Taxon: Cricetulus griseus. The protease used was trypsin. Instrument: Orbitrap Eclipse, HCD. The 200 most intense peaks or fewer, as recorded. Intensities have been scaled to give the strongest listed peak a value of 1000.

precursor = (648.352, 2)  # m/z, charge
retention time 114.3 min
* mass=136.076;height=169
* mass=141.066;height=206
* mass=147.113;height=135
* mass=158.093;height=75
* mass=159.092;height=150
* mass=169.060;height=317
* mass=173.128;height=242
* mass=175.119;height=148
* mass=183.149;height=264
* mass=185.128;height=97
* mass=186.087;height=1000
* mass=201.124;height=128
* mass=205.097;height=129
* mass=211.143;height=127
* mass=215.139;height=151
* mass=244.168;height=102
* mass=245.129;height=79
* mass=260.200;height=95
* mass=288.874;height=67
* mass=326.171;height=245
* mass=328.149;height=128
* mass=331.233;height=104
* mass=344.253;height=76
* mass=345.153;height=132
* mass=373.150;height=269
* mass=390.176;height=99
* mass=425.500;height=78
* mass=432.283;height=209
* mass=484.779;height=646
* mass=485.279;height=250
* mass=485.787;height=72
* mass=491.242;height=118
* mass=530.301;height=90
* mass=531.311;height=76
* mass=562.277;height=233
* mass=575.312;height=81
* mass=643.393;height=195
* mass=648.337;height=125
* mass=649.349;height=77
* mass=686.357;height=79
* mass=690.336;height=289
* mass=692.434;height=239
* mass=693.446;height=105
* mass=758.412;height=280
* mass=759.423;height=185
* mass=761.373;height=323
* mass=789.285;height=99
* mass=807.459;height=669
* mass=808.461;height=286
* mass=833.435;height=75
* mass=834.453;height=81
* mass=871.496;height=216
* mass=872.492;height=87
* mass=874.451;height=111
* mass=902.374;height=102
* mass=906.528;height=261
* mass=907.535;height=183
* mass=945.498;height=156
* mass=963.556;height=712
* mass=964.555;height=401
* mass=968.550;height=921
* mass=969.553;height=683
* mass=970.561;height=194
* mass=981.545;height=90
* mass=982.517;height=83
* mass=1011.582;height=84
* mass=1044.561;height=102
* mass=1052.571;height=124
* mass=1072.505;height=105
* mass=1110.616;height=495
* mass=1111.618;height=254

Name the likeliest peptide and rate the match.
1. ANFGVDFLTALK (99%)

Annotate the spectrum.
147.113 y(1) | 158.093 a(2) | 169.060 b(2)-NH3 | 186.087 b(2) | 260.200 y(2) | 331.233 y(3) | 373.150 b(4)-NH3 | 390.176 b(4) | 432.283 y(4) | 692.434 y(6) | 807.459 y(7) | 808.461 y(7) iso1 | 906.528 y(8) | 907.535 y(8) iso1 | 963.556 y(9) | 964.555 y(9) iso1 | 1110.616 y(10) | 1111.618 y(10) iso1
Likely also present: NEEDATELVALAQAMNAR, charge 3, m/z 649.31; its peaks: 175.119 y(1) | 491.242 y(4) | 562.277 y(5) | 690.336 y(6) | 761.373 y(7) | 789.285 b(7) | 874.451 y(8) | 902.374 b(8) | 945.498 y(9) | 1044.561 y(10)